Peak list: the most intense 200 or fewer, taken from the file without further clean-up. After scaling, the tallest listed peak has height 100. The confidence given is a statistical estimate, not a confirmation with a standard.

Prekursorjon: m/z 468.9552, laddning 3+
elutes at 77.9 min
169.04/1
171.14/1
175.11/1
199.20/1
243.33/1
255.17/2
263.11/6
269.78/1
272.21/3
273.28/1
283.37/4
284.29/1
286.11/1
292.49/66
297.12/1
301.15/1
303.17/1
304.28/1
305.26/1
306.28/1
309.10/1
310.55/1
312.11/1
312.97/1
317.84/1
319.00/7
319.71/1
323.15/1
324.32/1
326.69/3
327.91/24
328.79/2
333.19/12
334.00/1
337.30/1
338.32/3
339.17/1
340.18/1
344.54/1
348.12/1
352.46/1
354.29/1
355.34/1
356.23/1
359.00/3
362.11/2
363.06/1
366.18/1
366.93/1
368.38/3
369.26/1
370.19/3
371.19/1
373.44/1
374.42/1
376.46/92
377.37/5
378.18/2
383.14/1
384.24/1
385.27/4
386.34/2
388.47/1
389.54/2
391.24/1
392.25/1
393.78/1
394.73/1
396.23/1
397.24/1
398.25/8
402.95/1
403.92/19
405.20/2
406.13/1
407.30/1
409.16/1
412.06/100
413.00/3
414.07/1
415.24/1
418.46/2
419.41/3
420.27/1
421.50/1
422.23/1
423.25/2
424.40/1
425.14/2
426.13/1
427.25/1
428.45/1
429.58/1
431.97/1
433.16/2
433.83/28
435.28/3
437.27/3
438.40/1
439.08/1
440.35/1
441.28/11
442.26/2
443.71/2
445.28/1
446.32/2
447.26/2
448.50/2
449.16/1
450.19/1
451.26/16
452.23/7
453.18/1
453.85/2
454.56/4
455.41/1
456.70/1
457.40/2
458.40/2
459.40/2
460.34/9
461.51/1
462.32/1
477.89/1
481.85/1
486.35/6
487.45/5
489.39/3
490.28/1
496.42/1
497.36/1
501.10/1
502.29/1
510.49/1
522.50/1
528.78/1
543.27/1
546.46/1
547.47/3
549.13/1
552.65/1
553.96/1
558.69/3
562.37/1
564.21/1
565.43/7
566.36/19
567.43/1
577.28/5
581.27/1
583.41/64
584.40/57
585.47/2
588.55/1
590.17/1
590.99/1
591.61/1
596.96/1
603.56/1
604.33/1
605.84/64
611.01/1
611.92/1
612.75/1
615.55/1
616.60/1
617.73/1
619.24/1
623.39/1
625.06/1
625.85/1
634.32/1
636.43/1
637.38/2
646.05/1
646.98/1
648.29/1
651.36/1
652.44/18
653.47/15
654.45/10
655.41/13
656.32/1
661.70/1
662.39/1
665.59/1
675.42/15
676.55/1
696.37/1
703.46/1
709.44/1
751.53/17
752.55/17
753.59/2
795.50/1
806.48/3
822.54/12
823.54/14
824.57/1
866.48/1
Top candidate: [TMTpro]-LAYVAPTIPR
Est. probability: 0.99
Modified residues: a TMTpro tag on the N-terminus; Molecular formula: C60[13C]7H110N14[15N]2O16; Monoisotopic mass: 1403.8461 Da; Mass error: -1.7 ppm; Share of listed intensity explained: 48%; Cleavages seen: 7 of 9; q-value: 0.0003; Source protein: Protein phosphatase 1 regulatory subunit 12A (PPP1R12A, O14974); Position in protein: 494-503; Protein's organism: Homo sapiens; Measured neutral mass: 1403.844 Da; Residues the ladder does not order: L1-A2, P9-R10
Identified fragments: 272.21 = y2 | 385.27 = y3 | 486.35 = y4 | 583.41 = y5 | 292.49 = y5++ | 327.91 = y6++ | 489.39 = b2 | 652.44 = b3 | 751.53 = b4 | 376.46 = b4++ | 822.54 = b5 | 412.06 = b5++ | 460.34 = b6++ | 565.43 = y5-H2O | 566.36 = y5-NH3 | 451.26 = b6-H2O++ | 567.43 = y5-NH3 isotope

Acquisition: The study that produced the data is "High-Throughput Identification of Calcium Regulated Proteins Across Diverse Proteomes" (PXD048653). Organism of origin: Homo sapiens. Proteome integral solubility alteration (PISA) thermal stability assays were used to find proteins whose thermostability changes with calcium, across human cell lysate, yeast lysate and mouse mitochondria. In these runs, HEK293T lysates treated with EGTA, calcium, magnesium or calcium plus magnesium were heated over a 42-62 °C gradient, and the soluble fractions were TMTpro-multiplexed and fractionated. Recorded for this sample: strain: HEK293T; material: cell lysate, soluble fraction after heating; treatment: thermal gradient 42-62 °C (PISA); fraction: 2. Cleavage enzyme: trypsin. Which instrument and fragmentation? Orbitrap Eclipse and CID. Expect fragment mass errors of up to 0.5 m/z.